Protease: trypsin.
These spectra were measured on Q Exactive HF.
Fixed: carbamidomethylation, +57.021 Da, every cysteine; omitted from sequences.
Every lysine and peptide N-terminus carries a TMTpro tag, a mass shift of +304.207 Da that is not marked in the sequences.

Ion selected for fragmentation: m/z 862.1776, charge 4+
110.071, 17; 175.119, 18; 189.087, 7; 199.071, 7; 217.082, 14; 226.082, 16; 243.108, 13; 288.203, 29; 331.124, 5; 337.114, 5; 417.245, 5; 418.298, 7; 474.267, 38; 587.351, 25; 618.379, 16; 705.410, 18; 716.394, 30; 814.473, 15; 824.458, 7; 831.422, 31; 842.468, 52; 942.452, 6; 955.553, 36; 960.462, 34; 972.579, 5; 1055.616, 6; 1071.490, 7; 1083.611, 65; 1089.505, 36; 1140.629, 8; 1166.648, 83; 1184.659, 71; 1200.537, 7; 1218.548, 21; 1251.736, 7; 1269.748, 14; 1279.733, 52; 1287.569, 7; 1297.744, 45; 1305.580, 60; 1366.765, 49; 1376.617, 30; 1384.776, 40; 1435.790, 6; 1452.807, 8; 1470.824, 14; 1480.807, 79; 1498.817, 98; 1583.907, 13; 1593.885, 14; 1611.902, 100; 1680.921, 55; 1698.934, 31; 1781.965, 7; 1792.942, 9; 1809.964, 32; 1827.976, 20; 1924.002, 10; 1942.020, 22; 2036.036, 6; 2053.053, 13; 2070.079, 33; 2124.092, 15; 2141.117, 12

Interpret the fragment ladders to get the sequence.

Precursor m/z 862.1776, charge 4+, neutral mass 3444.681 Da.

The y series is read from the C-terminus and starts from water plus a proton (19.018):
y1 175.119: +156.101 = R
y2 288.203: +113.084 = L/I
y3 417.245: +129.042 = E
y4 474.267: +57.022 = G
y5 587.351: +113.084 = L/I
y6 716.394: +129.043 = E
y7 831.422: +115.028 = D
y8 960.462: +129.040 = E
y9 1089.505: +129.043 = E
y10 1218.548: +129.043 = E
y11 1305.580: +87.032 = S
y12 1376.617: +71.037 = A
Step from the final y ion to the whole peptide (MH+): 2069.07 = an unread stretch

Start at 1.007 (a proton) and follow the b series from the N-terminus:
b1 418.298: +417.291 = L/I with the terminal +304.21
b3 618.379: +200.081 = a gap, perhaps A + E
b4 705.410: +87.031 = S
b5 842.468: +137.058 = H
b6 955.553: +113.085 = L/I
b7 1083.611: +128.058 = Q
b8 1184.659: +101.048 = T
b9 1297.744: +113.085 = L/I
b10 1384.776: +87.032 = S
b11 1498.817: +114.041 = N
b12 1611.902: +113.085 = L/I
b13 1698.934: +87.032 = S
b14 1827.976: +129.042 = E
b15 1942.020: +114.044 = N
b16 2070.079: +128.059 = Q
b17 2141.117: +71.038 = A

Reading, N- to C-terminus: L[200.081]SHLQTLSNLSENQASEEEDELGELR (unresolved stretches are given as masses). L stands for leucine or isoleucine, which have the same mass.

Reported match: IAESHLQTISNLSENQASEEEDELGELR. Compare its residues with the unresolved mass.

200.081: AE, 200.080 by calculation
Total: 3444.682 Da calculated, 3444.681 Da from the precursor.

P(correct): 99%
Annotation:
ion	m/z
y_1	175.119
y_2	288.203
y_3	417.245
y_4	474.267
y_5	587.351
y_6	716.394
y_7	831.422
y_8	960.462
y_9	1089.505
y_10	1218.548
y_11	1305.580
y_12	1376.617
b_1	418.298
b_3	618.379
b_4	705.410
b_5	842.468
b_6	955.553
b_7	1083.611
b_8	1184.659
b_9	1297.744
b_10	1384.776
b_11	1498.817
b_12	1611.902
b_13	1698.934
b_14	1827.976
b_15	1942.020
b_16	2070.079
b_17	2141.117
y_8-H2O	942.452
y_9-H2O	1071.490
y_10-H2O	1200.537
y_11-H2O	1287.569
b_5-H2O	824.458
b_8-H2O	1166.648
b_9-H2O	1279.733
b_10-H2O	1366.765
b_11-H2O	1480.807
b_12-H2O	1593.885
b_13-H2O	1680.921
b_14-H2O	1809.964
b_15-H2O	1924.002
b_16-NH3	2053.053
b_17-NH3	2124.092
a_5	814.473
a_7	1055.616
a_9	1269.748
a_11	1470.824
a_12	1583.907
int. ES-CO	189.087
int. ES-H2O	199.071
int. ES	217.082
int. NQ	243.108
int. SEN	331.124
imm H	110.071